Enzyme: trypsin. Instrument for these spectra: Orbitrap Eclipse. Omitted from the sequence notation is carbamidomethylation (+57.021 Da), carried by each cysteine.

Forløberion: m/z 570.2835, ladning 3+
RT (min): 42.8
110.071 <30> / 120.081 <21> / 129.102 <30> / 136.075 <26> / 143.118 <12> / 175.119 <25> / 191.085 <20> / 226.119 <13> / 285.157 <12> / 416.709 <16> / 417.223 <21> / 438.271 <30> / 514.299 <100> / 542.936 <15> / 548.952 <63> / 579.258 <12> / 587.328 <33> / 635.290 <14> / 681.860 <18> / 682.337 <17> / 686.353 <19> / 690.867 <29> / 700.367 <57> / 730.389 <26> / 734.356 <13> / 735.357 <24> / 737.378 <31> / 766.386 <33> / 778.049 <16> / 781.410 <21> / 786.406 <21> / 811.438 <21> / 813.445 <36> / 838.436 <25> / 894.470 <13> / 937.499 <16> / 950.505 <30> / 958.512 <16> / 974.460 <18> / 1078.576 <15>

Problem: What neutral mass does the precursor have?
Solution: Mass (neutral) 1707.829 Da, computed as (m/z − 1.00728) × 3.

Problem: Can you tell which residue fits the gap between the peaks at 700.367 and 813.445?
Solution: It works out to 113.078, which fits leucine or isoleucine (L/I) (residue mass 113.084).

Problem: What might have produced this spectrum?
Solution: M[Oxidation]AQNAVQHIADPIER (90%)

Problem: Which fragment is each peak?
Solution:
514.30  y4
548.95  p-64^3
700.37  y6
813.45  y7
737.38  y13-17^2
110.07  H immonium
950.51  y8
175.12  y1
781.41  y14^2
191.09  a2
681.86  y12^2
285.16  internal NAV

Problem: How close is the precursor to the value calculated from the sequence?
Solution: The theoretical value, m/z 570.2860, yields a relative error of -4.4 ppm.

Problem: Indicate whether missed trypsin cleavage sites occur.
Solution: It has none.

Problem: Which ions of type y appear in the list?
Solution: y1, y4, y6, y7, y8, y12 and y14.